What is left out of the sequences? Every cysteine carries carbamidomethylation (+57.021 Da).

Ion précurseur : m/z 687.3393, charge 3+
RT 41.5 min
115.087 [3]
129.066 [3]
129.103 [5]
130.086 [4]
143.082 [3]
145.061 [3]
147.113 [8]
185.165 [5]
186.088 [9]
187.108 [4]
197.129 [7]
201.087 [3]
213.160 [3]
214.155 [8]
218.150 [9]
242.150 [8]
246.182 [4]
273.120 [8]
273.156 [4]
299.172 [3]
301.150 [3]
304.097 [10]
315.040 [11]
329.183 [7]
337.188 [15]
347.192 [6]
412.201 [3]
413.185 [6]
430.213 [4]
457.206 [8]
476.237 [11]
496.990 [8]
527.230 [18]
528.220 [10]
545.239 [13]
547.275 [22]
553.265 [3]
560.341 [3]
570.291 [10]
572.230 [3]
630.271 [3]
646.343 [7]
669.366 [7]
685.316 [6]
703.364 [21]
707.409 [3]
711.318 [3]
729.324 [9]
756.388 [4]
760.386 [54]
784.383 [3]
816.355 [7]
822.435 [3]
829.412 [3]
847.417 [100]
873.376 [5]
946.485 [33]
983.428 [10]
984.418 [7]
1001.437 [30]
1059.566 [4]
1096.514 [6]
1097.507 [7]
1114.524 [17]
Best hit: QIGMDPSSGQLVSGGVAEEAK 99%
Mods: none
Elemental formula: C85H142N24O33S
Precursor error: +3.3 ppm
Share of listed intensity explained: 82%
Bonds covered: 18 of 20
From protein: 2-iminobutanoate/2-iminopropanoate deaminase (RIDA, P52758)
Location: 36-56
Organism: Homo sapiens
Observed mass: 2058.996 Da
Labelled peaks: 147.113 (y1); 218.150 (y2); 347.192 (y3); 476.237 (y4); 547.275 (y5); 646.343 (y6); 703.364 (y7); 760.386 (y8); 847.417 (y9); 946.485 (y10); 1059.566 (y11); 242.150 (b2); 299.172 (b3); 430.213 (b4); 545.239 (b5); 729.324 (b7); 816.355 (b8); 873.376 (b9); 1001.437 (b10); 1114.524 (b11); 129.103 (y1-H2O); 130.086 (y1-NH3); 329.183 (y3-H2O); 829.412 (y9-H2O); 412.201 (b4-H2O); 413.185 (b4-NH3); 527.230 (b5-H2O); 711.318 (b7-H2O); 983.428 (b10-H2O); 984.418 (b10-NH3); 1096.514 (b11-H2O); 214.155 (a2); 145.061 (int. SG); 185.165 (int. LV-CO); 186.088 (int. GQ); 187.108 (int. VS); 201.087 (int. AE); 213.160 (int. LV); 273.120 (int. SGQ); 301.150 (int. VSGG); 304.097 (int. GMD); 457.206 (int. PSSGQ); 570.291 (int. PSSGQL)

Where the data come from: Species sampled: Homo sapiens. MS/MS fragmentation: HCD.